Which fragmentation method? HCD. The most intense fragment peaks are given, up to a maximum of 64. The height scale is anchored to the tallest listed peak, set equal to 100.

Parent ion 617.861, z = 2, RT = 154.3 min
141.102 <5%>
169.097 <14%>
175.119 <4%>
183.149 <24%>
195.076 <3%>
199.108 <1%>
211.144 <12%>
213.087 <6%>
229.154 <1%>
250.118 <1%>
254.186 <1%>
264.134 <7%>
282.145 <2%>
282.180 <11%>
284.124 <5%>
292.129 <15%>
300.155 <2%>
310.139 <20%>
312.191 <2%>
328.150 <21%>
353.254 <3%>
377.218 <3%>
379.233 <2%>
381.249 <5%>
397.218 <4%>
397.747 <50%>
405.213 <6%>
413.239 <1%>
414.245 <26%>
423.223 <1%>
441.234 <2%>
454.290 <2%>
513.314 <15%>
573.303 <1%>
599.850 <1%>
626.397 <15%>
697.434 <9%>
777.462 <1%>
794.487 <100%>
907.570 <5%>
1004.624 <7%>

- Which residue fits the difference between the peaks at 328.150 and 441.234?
  The gap is 113.084, which matches leucine or isoleucine (L/I), residue mass 113.084.

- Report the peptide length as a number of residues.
  It contains 12 residues.

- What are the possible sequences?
  [+42.0106]-STPLPAIVPAAR, 99%

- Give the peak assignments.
  141.102 is internal PA-CO; 169.097 is internal PA; 175.119 is y_1; 183.149 is internal PL-CO; 199.108 is internal TP; 211.144 is internal PL; 213.087 is b_2-H2O; 282.180 is internal LPA; 300.155 is a_3; 310.139 is b_3-H2O; 312.191 is internal TPL; 328.150 is b_3; 379.233 is internal PLPA; 381.249 is internal PAIV; 397.218 is y_4-NH3; 397.747 is y_8++; 413.239 is a_4; 414.245 is y_4; 423.223 is b_4-H2O; 441.234 is b_4; 454.290 is y_9++; 513.314 is y_5; 626.397 is y_6; 697.434 is y_7; 777.462 is y_8-NH3; 794.487 is y_8; 907.570 is y_9; 1004.624 is y_10

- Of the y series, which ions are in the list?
  y1, y4, y5, y6, y7, y8, y9 and y10.

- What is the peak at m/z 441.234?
  m/z 441.234 corresponds to b_4, i.e. the first 4 residues (STPL), charge 1+.

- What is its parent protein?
  Acyl-protein thioesterase 1 (LYPLA1, O75608), residues 7 to 18.

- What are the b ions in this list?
  b3 and b4.